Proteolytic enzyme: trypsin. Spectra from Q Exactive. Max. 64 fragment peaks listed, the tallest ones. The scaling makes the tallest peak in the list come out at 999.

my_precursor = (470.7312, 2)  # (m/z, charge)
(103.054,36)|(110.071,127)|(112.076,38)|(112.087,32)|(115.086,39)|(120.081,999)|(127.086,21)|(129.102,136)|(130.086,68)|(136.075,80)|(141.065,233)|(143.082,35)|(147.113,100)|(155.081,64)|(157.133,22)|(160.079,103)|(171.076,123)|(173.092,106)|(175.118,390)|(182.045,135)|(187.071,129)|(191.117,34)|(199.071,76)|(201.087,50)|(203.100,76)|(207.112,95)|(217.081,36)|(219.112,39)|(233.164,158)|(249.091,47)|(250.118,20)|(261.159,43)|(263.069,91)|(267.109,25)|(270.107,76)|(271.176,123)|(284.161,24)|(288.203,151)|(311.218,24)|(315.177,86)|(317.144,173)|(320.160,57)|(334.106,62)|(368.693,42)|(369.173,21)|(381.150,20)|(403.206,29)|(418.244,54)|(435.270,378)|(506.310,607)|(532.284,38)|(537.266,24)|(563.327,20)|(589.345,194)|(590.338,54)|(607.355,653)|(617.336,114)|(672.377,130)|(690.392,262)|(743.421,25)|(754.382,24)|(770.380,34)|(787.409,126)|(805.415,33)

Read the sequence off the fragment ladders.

With a charge of 2+, the precursor at m/z 470.7312 amounts to 939.448 Da as a neutral molecule.

The y series is read from the C-terminus and starts from water plus a proton (19.018):
y1 175.118: +156.100 = R
y2 288.203: +113.085 = L/I
y3 435.270: +147.067 = F
y4 506.310: +71.040 = A
y5 607.355: +101.045 = T
y6 754.382: +147.027 = M(+15.99)
Last y ion to MH+: 186.07 = a gap consistent with W, or A + D, or E + G

b ions in order from the N-terminus, measured from a proton (1.007):
b? 187.071: +186.064 = a gap consistent with W, or A + D, or E + G
b? 334.106: +147.035 = M(+15.99)

The steps fix {186.064}M(ox)TAFLR, where a mass stands for residues that they leave open. L stands for leucine or isoleucine, which have the same mass.

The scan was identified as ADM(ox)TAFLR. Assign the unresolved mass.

The gap of 186.064 is AD, calculated 186.064.
Whole peptide: calculated 939.448 Da, measured 939.448.

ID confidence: confident, 99%
Assigned peaks:
112.09 immonium R-NH3
120.08 immonium F
155.08 int(TA-H2O)
173.09 int(TA)
175.12 y1+
187.07 b2+
191.12 int(AF-CO)
219.11 int(AF)
233.16 int(FL-CO)
249.09 int(M(ox)T)
261.16 int(FL)
263.07 int(DM(ox))
270.11 b3-CH4SO+
271.18 y2-NH3+
288.20 y2+
320.16 int(TAF)
334.11 b3+
368.69 y6-H2O++
418.24 y3-NH3+
435.27 y3+
506.31 y4+
589.35 y5-H2O+
607.36 y5+
690.39 y6-CH4SO+
754.38 y6+
805.42 y7-CH4SO+